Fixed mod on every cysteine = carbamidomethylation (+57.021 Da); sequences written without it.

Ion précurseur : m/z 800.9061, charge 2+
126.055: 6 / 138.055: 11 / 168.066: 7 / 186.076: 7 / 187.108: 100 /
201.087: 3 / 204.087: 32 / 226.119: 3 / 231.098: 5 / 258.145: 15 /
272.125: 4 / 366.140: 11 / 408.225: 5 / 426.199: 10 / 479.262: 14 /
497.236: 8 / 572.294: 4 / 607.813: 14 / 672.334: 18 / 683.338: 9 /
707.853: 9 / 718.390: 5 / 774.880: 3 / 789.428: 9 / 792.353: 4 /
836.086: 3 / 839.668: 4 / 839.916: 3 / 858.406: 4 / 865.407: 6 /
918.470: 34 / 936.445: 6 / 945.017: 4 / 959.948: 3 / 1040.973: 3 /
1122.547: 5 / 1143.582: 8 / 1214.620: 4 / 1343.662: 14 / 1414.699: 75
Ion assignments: 187.108 -> y2 +PA, 258.145 -> y3 +A, 683.338 -> y7, 1122.547 -> y12, 408.225 -> b5, 479.262 -> b6 +A, 718.390 -> b9 +PAA, 789.428 -> b10 +A, 918.470 -> b11 +E, 1143.582 -> b13 +PQ, 1214.620 -> b14 +A, 1343.662 -> b15 +E, 1414.699 -> b16 +A, 865.407 -> y9-18, 936.445 -> y10-18, 201.087 -> internal-AE, 226.119 -> internal-PQ, 272.125 -> internal-AAE, 426.199 -> internal-AEPQ, 497.236 -> internal-PQAEA
Call: APAPAAPAAAEPQAEAPA
Match probability: 0.99
Modified residues: none | Chemical formula: C70H109N19O24 | Theoretical neutral mass: 1599.7893 Da | Precursor error: +5.2 ppm | Explained intensity: 68% | Bond coverage: 9 of 17 | Protein's organism: Mus musculus | Peptide ends: one end was not made by the enzyme | Stretches of unproven order: A1-A5, P7-A9, P12-Q13, P17-A18

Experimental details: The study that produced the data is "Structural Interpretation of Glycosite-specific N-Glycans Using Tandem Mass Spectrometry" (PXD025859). Conditions of this sample: organism: Mus musculus; material: brain; treatment: sialidase. Digestion was done with trypsin. Instrument: Orbitrap Fusion Lumos (fragmentation by HCD).